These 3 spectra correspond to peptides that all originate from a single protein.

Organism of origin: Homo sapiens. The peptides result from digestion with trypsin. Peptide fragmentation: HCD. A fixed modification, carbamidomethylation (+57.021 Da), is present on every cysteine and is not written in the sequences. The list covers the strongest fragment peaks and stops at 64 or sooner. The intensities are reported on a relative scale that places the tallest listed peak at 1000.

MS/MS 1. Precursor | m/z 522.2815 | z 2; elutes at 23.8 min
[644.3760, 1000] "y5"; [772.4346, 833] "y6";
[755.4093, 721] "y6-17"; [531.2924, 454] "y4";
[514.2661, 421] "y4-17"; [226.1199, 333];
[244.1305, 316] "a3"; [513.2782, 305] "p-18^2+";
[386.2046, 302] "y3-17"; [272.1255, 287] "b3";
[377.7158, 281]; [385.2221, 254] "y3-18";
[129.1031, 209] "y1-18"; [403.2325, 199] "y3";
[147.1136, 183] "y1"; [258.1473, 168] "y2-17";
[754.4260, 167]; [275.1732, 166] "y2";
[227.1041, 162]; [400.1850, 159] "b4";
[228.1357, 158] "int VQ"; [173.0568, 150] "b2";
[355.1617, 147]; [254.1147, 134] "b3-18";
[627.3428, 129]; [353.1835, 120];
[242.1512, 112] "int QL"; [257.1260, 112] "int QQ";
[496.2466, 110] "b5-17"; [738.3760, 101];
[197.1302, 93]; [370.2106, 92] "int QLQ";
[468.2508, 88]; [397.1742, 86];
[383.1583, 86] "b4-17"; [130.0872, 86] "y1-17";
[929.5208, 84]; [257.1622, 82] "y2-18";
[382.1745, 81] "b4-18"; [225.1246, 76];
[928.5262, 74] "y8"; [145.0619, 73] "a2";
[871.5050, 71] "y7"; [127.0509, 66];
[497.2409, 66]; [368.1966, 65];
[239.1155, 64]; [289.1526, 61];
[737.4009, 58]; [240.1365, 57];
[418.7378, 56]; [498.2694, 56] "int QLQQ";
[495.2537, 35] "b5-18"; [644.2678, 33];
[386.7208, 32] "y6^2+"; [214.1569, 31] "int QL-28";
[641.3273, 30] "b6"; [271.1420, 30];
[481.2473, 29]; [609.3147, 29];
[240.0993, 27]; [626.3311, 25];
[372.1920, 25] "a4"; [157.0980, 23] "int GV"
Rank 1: N[Deamidated]GVQLQQQK
Certainty: secure

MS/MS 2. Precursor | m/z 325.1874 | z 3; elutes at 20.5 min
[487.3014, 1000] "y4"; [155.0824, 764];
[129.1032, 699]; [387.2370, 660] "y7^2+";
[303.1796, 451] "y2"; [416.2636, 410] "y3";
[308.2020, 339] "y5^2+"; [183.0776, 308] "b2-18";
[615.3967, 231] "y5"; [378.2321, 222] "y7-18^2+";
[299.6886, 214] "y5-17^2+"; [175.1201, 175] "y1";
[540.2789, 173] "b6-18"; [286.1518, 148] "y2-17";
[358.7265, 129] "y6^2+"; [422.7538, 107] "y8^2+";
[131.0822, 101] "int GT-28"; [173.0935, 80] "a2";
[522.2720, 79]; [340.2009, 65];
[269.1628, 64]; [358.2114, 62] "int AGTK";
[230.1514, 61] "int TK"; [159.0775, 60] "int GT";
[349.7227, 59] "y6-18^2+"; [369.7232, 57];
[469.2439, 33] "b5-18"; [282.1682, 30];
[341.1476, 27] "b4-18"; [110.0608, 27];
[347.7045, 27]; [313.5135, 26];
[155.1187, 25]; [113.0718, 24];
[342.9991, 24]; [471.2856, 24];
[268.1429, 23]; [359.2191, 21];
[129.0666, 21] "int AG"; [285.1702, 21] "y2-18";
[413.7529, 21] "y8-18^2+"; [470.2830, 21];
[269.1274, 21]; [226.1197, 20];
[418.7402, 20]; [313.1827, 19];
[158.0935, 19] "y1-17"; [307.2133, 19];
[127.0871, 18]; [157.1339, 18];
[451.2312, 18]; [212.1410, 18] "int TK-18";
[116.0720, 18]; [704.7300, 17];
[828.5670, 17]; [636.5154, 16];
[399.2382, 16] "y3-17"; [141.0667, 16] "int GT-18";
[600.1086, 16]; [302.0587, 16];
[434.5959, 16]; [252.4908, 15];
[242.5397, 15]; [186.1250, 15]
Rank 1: EAGTKALQR
Certainty: secure

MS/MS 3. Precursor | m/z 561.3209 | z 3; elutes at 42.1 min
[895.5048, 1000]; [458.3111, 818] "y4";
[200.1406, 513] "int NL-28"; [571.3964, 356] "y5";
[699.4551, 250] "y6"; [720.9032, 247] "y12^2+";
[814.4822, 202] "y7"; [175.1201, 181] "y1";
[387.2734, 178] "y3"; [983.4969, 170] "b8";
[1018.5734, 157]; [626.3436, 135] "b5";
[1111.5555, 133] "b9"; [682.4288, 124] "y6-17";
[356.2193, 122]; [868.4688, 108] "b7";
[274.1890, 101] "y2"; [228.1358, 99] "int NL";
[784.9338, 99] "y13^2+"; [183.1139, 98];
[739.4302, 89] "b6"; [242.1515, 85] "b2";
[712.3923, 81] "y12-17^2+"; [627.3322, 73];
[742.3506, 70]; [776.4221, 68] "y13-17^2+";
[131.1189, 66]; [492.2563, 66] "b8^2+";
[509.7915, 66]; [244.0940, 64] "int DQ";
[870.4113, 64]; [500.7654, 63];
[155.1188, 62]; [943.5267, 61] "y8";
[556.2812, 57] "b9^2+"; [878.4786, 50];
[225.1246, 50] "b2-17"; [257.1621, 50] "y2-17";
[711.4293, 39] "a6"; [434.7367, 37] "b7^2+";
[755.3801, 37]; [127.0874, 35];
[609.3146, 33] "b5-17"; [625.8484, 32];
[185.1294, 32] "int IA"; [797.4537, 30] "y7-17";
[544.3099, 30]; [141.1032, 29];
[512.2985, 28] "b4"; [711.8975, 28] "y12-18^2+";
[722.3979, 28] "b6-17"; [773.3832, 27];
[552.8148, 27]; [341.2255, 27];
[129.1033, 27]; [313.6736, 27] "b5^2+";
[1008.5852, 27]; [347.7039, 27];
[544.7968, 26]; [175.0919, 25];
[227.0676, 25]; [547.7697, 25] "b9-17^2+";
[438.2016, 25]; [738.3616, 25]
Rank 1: LQNRNLEDQIALVR
Certainty: secure

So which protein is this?
Syncoilin (SYNC, Q9H7C4).

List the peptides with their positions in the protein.
EAGTKALQR (355-363), LQNRNLEDQIALVR (387-400), NGVQLQQQK (426-434).

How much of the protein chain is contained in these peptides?
32 out of 482 residues (7%).